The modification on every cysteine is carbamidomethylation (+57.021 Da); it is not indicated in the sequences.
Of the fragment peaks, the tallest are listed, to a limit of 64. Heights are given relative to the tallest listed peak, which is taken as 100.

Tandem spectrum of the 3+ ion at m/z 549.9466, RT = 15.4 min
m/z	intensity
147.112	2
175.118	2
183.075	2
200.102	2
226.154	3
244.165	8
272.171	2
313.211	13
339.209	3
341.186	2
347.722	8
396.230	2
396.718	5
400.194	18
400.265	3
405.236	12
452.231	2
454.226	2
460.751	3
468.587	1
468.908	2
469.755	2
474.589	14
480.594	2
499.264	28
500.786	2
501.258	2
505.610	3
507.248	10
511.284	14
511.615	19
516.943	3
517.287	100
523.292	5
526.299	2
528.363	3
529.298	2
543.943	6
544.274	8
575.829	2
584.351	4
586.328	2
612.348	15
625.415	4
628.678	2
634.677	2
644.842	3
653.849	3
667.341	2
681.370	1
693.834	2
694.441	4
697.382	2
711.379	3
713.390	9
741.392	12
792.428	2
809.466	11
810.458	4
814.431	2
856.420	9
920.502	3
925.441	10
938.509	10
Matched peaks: 147.112 (y1), 226.154 (y2-H2O), 244.165 (y2), 313.211 (y5^2+), 347.722 (y6-H3PO4^2+), 400.194 (b4), 400.265 (y3), 405.236 (y7-H3PO4^2+), 454.226 (y7^2+), 469.755 (y8-H3PO4^2+), 499.264 (b5), 517.287 (precursor-H3PO4^3+), 526.299 (y9-H3PO4^2+), 528.363 (y4), 543.943 (precursor-H2O^3+), 544.274 (precursor-NH3^3+), 575.829 (y10-H3PO4^2+), 584.351 (a6), 612.348 (b6), 625.415 (y5), 653.849 (b12-H3PO4^2+), 693.834 (b12-H2O^2+), 694.441 (y6-H3PO4), 697.382 (y13-H3PO4^2+), 741.392 (b7), 809.466 (y7-H3PO4), 856.420 (b8), 925.441 (b9-H3PO4), 938.509 (y8-H3PO4)
Best candidate: RAGDVLEDS[Phospho]PKRPK - almost certain
Mods: phosphorylation on S9
Error: +2.3 ppm
Explained intensity: 69%
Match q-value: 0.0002
Source protein: Hepatoma-derived growth factor (Hdgf, P51859)
Protein positions: 157-170
Taxon: Mus musculus

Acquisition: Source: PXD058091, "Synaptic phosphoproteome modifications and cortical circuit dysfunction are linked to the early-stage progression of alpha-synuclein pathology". The sample was obtained from Mus musculus. Proteins were cut into peptides with trypsin. Fragmentation by HCD; spectra measured on Orbitrap Fusion Lumos.